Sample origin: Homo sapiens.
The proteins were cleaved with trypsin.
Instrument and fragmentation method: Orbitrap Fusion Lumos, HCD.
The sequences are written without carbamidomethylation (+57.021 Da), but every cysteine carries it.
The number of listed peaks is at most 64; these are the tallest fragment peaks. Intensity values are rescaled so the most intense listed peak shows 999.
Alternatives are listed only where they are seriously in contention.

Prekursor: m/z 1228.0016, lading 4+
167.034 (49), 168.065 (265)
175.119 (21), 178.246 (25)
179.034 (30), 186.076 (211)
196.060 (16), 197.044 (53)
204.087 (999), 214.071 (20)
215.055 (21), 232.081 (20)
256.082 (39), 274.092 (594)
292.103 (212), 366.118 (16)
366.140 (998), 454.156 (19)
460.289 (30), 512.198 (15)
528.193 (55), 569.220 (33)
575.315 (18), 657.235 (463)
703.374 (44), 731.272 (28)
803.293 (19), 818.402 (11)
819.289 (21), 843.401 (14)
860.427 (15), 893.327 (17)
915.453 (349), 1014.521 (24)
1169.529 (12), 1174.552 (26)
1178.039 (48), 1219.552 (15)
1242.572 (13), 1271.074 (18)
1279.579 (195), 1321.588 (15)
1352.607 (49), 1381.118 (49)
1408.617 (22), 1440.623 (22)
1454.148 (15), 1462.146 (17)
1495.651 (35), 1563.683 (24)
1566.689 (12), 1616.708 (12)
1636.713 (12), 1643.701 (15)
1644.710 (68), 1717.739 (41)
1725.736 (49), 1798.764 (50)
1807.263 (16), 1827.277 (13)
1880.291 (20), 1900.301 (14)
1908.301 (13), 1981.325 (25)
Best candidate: GLTFQQN(+2553.91)ASSM(+15.99)CVPDQDTAIR - fairly confident
Formula: C194H314N36O106S2; Monoisotopic mass: 4907.9728 Da; Matched intensity: 85%; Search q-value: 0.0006; Order not shown by the fragments: G1-N7, T18-I20
Fragment annotation:
168.065	HexNAc-2H2O
175.119	y1
186.076	HexNAc-H2O
204.087	HexNAc
274.092	NeuAc-H2O
292.103	NeuAc
366.140	HexHexNAc
460.289	y4
512.198	HexHexNAcFuc
528.193	Hex2HexNAc
575.315	y5
657.235	HexHexNAcNeuAc
703.374	y6
818.402	y7
843.401	b8-NH3
860.427	b8
915.453	y8
1014.521	y9
1174.552	y10
1178.039	Y0++
1279.579	Y1++
1321.588	y11
1352.607	Y1+Fuc++
1381.118	Y2++
1408.617	y12
1440.623	b13
1454.148	Y2+Fuc++
1462.146	Y3++
1495.651	y13
1566.689	y14